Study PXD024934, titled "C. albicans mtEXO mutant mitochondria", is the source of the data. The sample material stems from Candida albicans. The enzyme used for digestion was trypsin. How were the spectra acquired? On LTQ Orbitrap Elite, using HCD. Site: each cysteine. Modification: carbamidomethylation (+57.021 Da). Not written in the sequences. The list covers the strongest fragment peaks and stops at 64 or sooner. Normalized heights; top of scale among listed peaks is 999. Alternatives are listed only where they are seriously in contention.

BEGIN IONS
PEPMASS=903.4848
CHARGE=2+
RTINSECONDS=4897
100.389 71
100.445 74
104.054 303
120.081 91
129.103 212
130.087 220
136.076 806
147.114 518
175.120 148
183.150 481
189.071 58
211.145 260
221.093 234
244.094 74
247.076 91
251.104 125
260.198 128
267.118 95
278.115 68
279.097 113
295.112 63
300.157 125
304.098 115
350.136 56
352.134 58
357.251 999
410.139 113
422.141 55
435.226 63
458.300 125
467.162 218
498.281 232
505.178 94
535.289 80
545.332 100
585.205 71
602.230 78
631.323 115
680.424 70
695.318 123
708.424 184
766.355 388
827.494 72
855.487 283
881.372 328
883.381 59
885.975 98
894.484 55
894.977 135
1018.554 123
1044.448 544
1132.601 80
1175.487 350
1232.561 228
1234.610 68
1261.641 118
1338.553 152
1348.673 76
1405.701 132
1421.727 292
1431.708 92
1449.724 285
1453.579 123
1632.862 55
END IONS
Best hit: RGLGNPLFYNESTPIK
Confidence in the match: 0.99
Next best: nothing close
PTMs: none; Molecular formula: C82H128N22O24; Theoretical neutral mass: 1804.9472 Da; Intensity explained: 56%; Residues the ladder does not order: R1-N5, P6-L7
Annotation:
357.251 y3
136.076 imm. Y
147.114 y1
183.150 int PL-CO
1421.727 a13
1449.724 b13
855.487 b8
211.145 int PL
498.281 b5
130.087 y1-NH3
129.103 y1-H2O
708.424 b7
894.977 precursor-NH3^2+
1405.701 y12-NH3
260.198 y2
458.300 y4
1018.554 b9
1261.641 b11
631.323 b11^2+
545.332 y5
1431.708 b13-H2O
120.081 imm. F
1132.601 b10
1348.673 b12
244.094 int NE
827.494 a8
680.424 a7
278.115 int YN
894.484 precursor-H2O^2+